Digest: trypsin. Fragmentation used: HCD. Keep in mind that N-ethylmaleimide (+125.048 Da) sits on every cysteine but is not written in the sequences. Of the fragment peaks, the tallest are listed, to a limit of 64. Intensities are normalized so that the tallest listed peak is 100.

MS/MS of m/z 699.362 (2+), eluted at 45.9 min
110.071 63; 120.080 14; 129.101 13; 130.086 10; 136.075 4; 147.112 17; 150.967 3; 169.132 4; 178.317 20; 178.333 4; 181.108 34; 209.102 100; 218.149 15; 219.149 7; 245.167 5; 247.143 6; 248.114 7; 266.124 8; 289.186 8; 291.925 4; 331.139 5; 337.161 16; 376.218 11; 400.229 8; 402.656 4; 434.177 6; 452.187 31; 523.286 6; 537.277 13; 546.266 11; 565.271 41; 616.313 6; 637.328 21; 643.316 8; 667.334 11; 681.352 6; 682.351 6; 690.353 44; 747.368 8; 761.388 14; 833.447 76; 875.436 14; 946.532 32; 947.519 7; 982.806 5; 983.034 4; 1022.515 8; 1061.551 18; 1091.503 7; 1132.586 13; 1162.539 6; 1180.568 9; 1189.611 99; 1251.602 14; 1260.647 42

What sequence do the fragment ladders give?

Neutral mass 1396.709 Da (precursor m/z 699.362, 2+).

y fragments, read from the C-terminus, starting with one water and one proton (19.018):
y1 147.112: +128.094 = K
y2 218.149: +71.037 = A
y3 289.186: +71.037 = A
y4 376.218: +87.032 = S
y5 523.286: +147.068 = F
y? 637.328: +114.042 = tentatively N, or G + G
y? 833.447: +196.119 = a mass that would fit P + V
y? 946.532: +113.085 = L/I
y? 1061.551: +115.019 = D
y? 1132.586: +71.035 = A
y? 1189.611: +57.025 = G
y? 1260.647: +71.036 = A
The gap from the last y ion to the whole peptide (MH+) is 137.07, which corresponds to H

b ions, from the N-terminus, starting at a proton (1.007):
b2 209.102: +208.095 = a mass that would fit A + H
b3 266.124: +57.022 = G
b4 337.161: +71.037 = A
b5 452.187: +115.026 = D
b6 565.271: +113.084 = L/I
b8 761.388: +196.117 = a mass that would fit P + V
b? 875.436: +114.048 = tentatively N, or G + G
b? 1180.568: +305.132 = unidentified residues
b? 1251.602: +71.034 = A
What remains between the final b ion and the whole peptide (MH+, less water)? 128.10 = K

What the steps support is HAGADL[196.117][114.048]FSAAK; they leave the rest open. L = Leu or Ile.

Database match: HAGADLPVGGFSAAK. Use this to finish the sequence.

- PV: calculated 196.121, observed 196.117
- GG: calculated 114.043, observed 114.048
The whole peptide comes to 1396.710 Da, against 1396.709 measured.

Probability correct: 0.99
Ion assignments: {"209.102": "b2", "1189.611": "y13", "833.447": "y9", "110.071": "imm H", "690.353": "prec-H2O++", "1260.647": "y14", "565.271": "b6", "181.108": "a2", "946.532": "y10", "452.187": "b5", "637.328": "y7", "1061.551": "y11", "147.112": "y1", "337.161": "b4", "218.149": "y2", "120.080": "imm F", "1251.602": "b14", "875.436": "b10", "761.388": "b8", "1132.586": "y12", "129.101": "y1-H2O", "537.277": "a6", "376.218": "y4", "546.266": "b12-H2O++", "130.086": "y1-NH3", "1180.568": "b13", "266.124": "b3", "289.186": "y3", "248.114": "b3-H2O", "523.286": "y5", "434.177": "b5-H2O"}